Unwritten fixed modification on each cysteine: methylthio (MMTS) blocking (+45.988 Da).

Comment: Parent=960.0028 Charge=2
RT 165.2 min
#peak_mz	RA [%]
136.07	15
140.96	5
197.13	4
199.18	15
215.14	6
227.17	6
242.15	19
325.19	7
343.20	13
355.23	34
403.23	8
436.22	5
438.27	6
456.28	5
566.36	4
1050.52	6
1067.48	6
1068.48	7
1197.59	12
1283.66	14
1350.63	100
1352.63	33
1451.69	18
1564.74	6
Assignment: LIQLTPSVCSIISDVER
Confidence: 0.90
Modifications: only the fixed ones
Formula: C82H143N21O27S2
Theoretical neutral mass: 1917.9904 Da
Mass error: +0.4 ppm
Bonds covered: 6 of 16
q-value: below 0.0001
Measured neutral mass: 1917.991 Da
Order not fixed by the main ion series: P6-V8, C9-D14, V15-R17
Marked peaks: 1350.63 is y12, 355.23 is b3, 242.15 is IQ internal, 1451.69 is y13, 199.18 is a2, 343.20 is QLT internal, 403.23 is y3, 1068.48 is y9 M+1, 325.19 is QLT-H2O internal, 1067.48 is y9, 215.14 is LT internal, 227.17 is b2, 456.28 is IQLT internal, 197.13 is LT-H2O internal

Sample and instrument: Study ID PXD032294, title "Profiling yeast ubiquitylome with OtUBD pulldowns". Sample organism: Saccharomyces cerevisiae. Experimental condition: material: whole cell lysate, affinity pulldown eluate; medium: YPD; time: mid-exponential phase. Proteolysis was carried out with trypsin. These spectra were measured on Q Exactive.